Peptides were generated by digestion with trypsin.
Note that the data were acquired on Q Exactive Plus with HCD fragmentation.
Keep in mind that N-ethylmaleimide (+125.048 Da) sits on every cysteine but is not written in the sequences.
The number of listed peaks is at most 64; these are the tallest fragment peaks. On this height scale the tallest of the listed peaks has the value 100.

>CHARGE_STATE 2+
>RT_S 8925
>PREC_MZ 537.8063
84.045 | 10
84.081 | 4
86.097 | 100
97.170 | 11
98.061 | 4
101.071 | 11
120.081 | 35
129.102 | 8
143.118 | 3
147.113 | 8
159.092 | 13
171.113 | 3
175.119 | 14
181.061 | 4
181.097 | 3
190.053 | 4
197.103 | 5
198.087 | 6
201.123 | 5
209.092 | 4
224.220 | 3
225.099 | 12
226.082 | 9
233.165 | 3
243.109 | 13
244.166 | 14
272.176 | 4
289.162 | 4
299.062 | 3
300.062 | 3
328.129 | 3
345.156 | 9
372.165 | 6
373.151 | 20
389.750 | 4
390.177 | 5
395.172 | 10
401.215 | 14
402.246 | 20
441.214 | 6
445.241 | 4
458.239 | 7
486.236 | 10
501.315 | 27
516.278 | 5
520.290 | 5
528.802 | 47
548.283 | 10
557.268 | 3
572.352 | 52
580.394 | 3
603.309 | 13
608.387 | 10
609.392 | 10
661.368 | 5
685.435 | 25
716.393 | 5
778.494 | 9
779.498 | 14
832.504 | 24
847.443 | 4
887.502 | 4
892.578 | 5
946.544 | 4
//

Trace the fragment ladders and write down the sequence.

The precursor's neutral mass is 1073.598 Da, given m/z 537.8063 and charge 2+.

Start at 19.018 (water plus a proton) and follow the y series from the C-terminus:
y1 175.119: +156.101 = R
y2 289.162: +114.043 = N
y3 402.246: +113.084 = L/I
y4 501.315: +99.069 = V
y5 572.352: +71.037 = A
y6 685.435: +113.083 = L/I
y7 832.504: +147.069 = F
y8 946.544: +114.040 = N
MH+ exceeds the last y ion by 128.06, corresponding to Q

Take a proton (1.007) as the start and read the b series from the N-terminus:
b2 243.109: +242.102 = a gap consistent with N + Q
b3 390.177: +147.068 = F

Match = QNFLAVLNR, mass (calc.) = 1073.598 Da. These steps cannot tell L from I.

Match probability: 0.99
Peak labels: 84.045 [Imm-Q-NH3], 86.097 [Imm-L/I], 101.071 [a(1)], 120.081 [Imm-F], 143.118 [internal-AV-CO], 171.113 [internal-AV], 175.119 [y(1)], 225.099 [b(2)-H2O], 226.082 [b(2)-NH3], 243.109 [b(2)], 289.162 [y(2)], 372.165 [b(3)-H2O], 373.151 [b(3)-NH3], 390.177 [b(3)], 402.246 [y(3)], 486.236 [b(4)-NH3], 501.315 [y(4)], 528.802 [precursor-H2O²⁺], 557.268 [b(5)-NH3], 572.352 [y(5)], 685.435 [y(6)], 832.504 [y(7)], 946.544 [y(8)]
Probable co-eluting peptide: RAVPLALGLISASNPK, charge 3, m/z 536.33; its peaks: 147.113 [y(1)], 244.166 [y(2)], 445.241 [y(4)], 516.278 [y(5)], 603.309 [y(6)], 608.387 [b(6)], 716.393 [y(7)], 778.494 [b(8)]